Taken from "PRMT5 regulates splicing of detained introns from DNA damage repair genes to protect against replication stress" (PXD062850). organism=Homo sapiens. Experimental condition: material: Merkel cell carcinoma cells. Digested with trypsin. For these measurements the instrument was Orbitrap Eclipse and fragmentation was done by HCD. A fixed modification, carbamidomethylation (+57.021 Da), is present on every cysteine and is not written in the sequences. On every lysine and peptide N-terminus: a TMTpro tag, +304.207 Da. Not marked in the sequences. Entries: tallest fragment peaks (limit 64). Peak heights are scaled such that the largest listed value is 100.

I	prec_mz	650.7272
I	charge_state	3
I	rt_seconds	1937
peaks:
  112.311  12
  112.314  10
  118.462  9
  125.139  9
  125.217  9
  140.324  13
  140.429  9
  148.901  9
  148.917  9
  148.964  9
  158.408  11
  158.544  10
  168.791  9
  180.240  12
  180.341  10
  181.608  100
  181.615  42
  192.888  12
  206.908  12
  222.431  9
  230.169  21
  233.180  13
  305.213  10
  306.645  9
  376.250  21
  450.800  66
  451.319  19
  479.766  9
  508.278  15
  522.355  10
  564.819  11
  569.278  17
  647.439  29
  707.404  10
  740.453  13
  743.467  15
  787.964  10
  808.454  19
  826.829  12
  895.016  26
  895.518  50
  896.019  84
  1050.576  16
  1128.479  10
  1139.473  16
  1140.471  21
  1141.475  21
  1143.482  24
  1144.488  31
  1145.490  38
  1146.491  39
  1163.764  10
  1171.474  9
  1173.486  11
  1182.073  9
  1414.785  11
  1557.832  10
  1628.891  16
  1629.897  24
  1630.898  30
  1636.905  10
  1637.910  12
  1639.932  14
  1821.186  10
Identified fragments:
451.319: y1 +K
647.439: y3 +PV
450.800: y5++ +PR
787.964: y11++
376.250: b1 +A
707.404: b4 +MSL
808.454: b5 +T
1050.576: b7 +IE
305.213: whole tag
Suggested sequence: AMSLTIEPRPVK - high
Modifications: only the fixed ones; Calculated mass: 1949.1629 Da; Explained intensity: 17%; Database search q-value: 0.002; Organism: Homo sapiens; Precursor neutral mass: 1949.160 Da